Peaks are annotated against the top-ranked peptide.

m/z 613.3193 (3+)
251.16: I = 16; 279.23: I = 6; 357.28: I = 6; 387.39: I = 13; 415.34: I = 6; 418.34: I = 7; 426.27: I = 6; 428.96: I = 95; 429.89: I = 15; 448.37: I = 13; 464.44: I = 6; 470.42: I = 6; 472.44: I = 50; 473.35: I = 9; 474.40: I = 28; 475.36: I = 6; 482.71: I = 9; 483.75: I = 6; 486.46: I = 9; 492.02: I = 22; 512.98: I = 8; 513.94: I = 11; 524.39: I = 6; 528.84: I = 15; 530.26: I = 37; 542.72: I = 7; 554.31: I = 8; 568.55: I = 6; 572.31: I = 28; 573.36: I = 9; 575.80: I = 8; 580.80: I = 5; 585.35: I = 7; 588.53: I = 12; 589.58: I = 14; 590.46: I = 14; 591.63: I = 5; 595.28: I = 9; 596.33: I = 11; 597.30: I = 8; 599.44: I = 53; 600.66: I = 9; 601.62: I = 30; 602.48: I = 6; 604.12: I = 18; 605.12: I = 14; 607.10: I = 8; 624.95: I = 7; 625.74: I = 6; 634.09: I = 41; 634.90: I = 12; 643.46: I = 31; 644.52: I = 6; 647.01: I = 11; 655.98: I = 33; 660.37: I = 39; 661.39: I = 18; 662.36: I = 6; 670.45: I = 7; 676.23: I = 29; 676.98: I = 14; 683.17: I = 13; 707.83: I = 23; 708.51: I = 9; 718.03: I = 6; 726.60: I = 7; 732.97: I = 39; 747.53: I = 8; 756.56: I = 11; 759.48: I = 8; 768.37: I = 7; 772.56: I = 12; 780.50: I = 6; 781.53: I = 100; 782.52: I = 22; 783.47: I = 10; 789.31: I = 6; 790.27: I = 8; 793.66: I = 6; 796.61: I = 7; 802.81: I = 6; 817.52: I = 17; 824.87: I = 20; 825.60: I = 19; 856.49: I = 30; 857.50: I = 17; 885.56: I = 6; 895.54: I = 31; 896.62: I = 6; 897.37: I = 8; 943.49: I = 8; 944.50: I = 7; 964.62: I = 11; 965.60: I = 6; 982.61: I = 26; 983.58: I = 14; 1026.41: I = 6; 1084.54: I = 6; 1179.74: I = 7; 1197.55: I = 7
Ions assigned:
| m/z | ion |
|---|---|
| 387.39 | y3 |
| 426.27 | b4-NH3 |
| 428.96 | y7++ |
| 448.37 | b8++ |
| 472.44 | y8++ |
| 474.40 | y4 |
| 475.36 | y4 13C |
| 492.02 | b9++ |
| 528.84 | y9++ |
| 554.31 | b5-H2O |
| 572.31 | b5 |
| 573.36 | b5 13C |
| 585.35 | y10++ |
| 634.09 | y11++ |
| 660.37 | y5 |
| 661.39 | y5 13C |
| 683.17 | b12++ |
| 726.60 | b13++ |
| 759.48 | y6 |
| 856.49 | y7 |
| 857.50 | y7 13C |
| 895.54 | b8 |
| 896.62 | b8 13C |
| 943.49 | y8 |
| 982.61 | b9 |
| 983.58 | b9 13C |
Sequence: ISQNEPILSPVWSPDR (almost certain)
Explained intensity: 36% | Bonds covered: 9 of 15 | Measured neutral mass: 1836.936 Da

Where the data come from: Organisms in this study: Bathymodiolus thermophilus and Bathymodiolus azoricus. Conditions of this sample: material: gill tissue. The proteins underwent trypsin digestion. Fragment tolerance: 0.5 m/z.